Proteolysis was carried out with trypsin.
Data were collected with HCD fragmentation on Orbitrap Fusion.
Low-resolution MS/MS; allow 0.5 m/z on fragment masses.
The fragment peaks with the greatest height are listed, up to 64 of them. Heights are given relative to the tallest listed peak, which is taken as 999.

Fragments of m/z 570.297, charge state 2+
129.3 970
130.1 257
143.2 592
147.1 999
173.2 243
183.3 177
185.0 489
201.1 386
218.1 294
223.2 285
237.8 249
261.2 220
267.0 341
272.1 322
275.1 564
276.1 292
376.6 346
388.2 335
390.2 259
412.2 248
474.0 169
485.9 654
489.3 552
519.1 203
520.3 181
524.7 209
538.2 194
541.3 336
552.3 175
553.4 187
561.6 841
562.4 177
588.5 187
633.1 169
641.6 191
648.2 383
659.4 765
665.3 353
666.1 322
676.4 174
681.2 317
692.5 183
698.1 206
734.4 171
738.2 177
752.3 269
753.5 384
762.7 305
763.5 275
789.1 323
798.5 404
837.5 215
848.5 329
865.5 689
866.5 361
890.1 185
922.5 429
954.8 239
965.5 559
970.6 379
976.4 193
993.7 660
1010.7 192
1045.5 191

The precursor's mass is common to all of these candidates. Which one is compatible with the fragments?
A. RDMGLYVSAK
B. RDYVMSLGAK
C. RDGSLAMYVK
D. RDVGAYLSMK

Candidate B. b and y ions that find a matching peak: 5 for A, 12 for B, 3 for C and 5 for D.

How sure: 99%
Interpreted peaks: y1 (147.1) | y2 (218.1) | y3 (275.1) | y4 (388.2) | b2 (272.1) | b5 (665.3) | b6 (752.3) | b7 (865.5) | b8 (922.5) | b6-H2O (734.4) | b9-NH3 (976.4) | a1 or y1-H2O (129.3) | precursor-H2O++ (561.6) | b7 isotope (866.5)